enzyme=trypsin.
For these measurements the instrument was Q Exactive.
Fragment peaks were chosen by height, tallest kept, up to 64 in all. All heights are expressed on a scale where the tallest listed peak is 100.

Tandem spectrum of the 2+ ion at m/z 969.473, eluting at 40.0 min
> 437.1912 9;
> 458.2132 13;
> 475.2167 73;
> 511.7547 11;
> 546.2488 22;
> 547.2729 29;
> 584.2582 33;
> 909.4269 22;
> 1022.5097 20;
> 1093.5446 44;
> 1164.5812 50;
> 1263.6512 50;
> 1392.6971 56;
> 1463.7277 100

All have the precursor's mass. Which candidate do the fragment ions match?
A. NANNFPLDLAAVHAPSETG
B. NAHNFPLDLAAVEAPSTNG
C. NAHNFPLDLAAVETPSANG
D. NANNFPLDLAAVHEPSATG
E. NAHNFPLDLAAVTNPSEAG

B, NAHNFPLDLAAVEAPSTNG.

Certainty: almost certain
Ion assignments: b4+ 437.19 | y5+ 475.22 | b9++ 511.75 | y6+ 546.25 | b10++ 547.27 | b5+ 584.26 | b8+ 909.43 | b9+ 1022.51 | b10+ 1093.54 | b11+ 1164.58 | b12+ 1263.65 | b13+ 1392.70 | b14+ 1463.73